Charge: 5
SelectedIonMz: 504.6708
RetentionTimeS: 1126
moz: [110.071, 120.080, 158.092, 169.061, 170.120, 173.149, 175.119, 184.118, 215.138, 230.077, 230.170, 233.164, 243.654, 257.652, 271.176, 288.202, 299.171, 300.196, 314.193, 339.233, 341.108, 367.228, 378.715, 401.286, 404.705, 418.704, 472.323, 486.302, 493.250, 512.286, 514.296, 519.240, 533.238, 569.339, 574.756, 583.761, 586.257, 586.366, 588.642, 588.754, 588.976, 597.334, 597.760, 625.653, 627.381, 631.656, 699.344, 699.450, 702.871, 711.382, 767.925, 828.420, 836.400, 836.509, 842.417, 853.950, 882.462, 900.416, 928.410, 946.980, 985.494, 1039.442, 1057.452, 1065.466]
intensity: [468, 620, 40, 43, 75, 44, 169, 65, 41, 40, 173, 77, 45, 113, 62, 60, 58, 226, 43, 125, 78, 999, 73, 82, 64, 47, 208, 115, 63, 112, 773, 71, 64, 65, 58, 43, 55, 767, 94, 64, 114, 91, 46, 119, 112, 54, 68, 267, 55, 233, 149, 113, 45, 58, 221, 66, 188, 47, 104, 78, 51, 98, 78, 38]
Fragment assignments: 175.119 y1 +R, 288.202 y2 +I, 401.286 y3 +L, 472.323 y4 +A, 586.366 y5 +N, 699.450 y6 +I, 836.509 y7 +H, 711.382 y12^2, 767.925 y13^2 +L, 512.286 y13^3, 853.950 y15^2 +GD, 882.462 y16^2 +G, 588.642 y16^3, 946.980 y17^2 +E, 631.656 y17^3, 367.228 b1 +(+229.16)-H, 184.118 b1^2, 514.296 b2 +F, 257.652 b2^2, 627.381 b3 +I, 314.193 b3^2, 378.715 b4^2 +E, 985.494 b7 +GGD, 493.250 b7^2, 842.417 b13^2, 158.092 y1-NH3, 271.176 y2-NH3, 569.339 y5-NH3, 702.871 y12-NH3^2, 339.233 a1, 486.302 a2, 230.077 internal-GGD, 299.171 internal-INA, 110.071 immonium H, 120.080 immonium F, 230.170 cleaved tag, 588.976 y16^3 iso1
Interpretation: (+229.16)-HFIEGGDLGNREEHINALIR
How sure: very strong, 99%
Elemental formula: C107[13C]4H176N33[15N]O33 | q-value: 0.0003 | Source protein: 60S ribosomal protein l7-like protein (CTHT_0071220, G0SFL0) | Protein positions: 227-246 | Protein's organism: Chaetomium thermophilum | Order not shown by the fragments: G6-D7, G9-E13

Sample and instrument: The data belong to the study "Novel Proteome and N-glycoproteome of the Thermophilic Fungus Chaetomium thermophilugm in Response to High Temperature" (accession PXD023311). Organism(s): Thermochaetoides thermophila. Sample conditions: strain: CGMCC 3.17990; material: mycelium; medium: CCM medium; time: 3 days growth; temperature: 30, 50 and 55 °C mixed in one TMT set; fraction: 17. Proteolysis was carried out with trypsin. Instrument and fragmentation method: Q Exactive Plus, HCD.